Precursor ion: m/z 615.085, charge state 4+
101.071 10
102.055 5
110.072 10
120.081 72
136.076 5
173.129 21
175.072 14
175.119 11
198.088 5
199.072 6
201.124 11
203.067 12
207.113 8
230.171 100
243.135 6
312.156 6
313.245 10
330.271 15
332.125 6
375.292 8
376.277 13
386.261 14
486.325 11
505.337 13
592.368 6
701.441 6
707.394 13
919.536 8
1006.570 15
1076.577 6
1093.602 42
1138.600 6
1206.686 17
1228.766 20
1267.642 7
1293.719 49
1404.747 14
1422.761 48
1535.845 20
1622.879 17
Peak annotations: y1 +R = 175.119, y6 = 919.536, y7 +S = 1006.570, y8 +S = 1093.602, y9 +L = 1206.686, y10 +S = 1293.719, y11 +E = 1422.761, y12 +L = 1535.845, y13 +S = 1622.879, b2 +DS = 203.067, b4 +FK[TMT6plex] = 707.394, y8-NH3 = 1076.577, y11-H2O = 1404.747, b3-H2O = 332.125, a2 = 175.072, int(SL-CO) = 173.129, int(SL) = 201.124, int(LE) = 243.135, int(K[TMT6plex]Q) = 486.325, int(FK[TMT6plex]) = 505.337, int(SFK[TMT6plex]) = 592.368, immonium Q = 101.071, immonium E = 102.055, immonium F = 120.081, tag ion = 230.171
Peptide candidates:
#1 DSFK[TMT6plex]QSLESLSSGLC[Carbamidomethyl]K[TMT6plex]GR	99%
Calculated mass: 2456.3099 Da
Intensity explained: 80%
Residues the ladder does not order: D1-S2, F3-K4, G13-G17

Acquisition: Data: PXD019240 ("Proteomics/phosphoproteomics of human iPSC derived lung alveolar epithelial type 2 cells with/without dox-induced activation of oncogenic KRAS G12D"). Sample organism: Homo sapiens. Digest: trypsin. Instrument = Q Exactive HF-X. Note that fragments of known charge are reported as if singly charged.